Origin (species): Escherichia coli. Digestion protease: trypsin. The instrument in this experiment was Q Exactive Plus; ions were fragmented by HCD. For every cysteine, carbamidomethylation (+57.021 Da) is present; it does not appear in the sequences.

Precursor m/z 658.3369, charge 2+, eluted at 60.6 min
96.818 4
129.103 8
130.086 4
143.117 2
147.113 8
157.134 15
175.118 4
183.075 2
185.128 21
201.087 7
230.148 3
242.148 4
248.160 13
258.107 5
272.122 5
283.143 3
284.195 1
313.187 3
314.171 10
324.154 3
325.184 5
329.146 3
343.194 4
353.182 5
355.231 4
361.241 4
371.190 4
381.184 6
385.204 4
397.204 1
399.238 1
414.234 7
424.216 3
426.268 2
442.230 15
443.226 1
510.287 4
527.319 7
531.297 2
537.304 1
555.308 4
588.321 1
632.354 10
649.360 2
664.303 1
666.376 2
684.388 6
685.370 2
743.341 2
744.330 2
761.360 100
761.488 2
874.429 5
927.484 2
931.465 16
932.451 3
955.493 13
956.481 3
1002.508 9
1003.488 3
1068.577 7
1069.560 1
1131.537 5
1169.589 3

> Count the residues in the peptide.
It has 12 residues.

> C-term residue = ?
Arginine (R).

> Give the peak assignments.
175.12 = y1 +R; 664.30 = y5; 761.36 = y6 +P; 381.18 = y6^2; 874.43 = y7 +I; 931.47 = y8 +G; 1002.51 = y9 +A; 1131.54 = y10 +E; 185.13 = b2 +LA; 314.17 = b3 +E; 385.20 = b4 +A; 442.23 = b5 +G; 555.31 = b6 +I; 743.34 = y6-H2O; 744.33 = y6-NH3; 424.22 = b5-H2O; 537.30 = b6-H2O; 157.13 = a2; 414.23 = a5; 527.32 = a6; 183.08 = int AE-H2O; 201.09 = int AE; 242.15 = int AGI; 258.11 = int EAG; 272.12 = int AEA; 329.15 = int AEAG; 371.19 = int EAGI

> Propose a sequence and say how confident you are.
- LAEAGIPTQMER (prob. 0.99)
Probably mixed in: RGFAVTPPELTK, charge 2, m/z 658.37; its peaks: 147.11 = y1; 248.16 = y2; 361.24 = y3; 632.35 = b6; 684.39 = y6; 955.49 = b9; 1068.58 = b10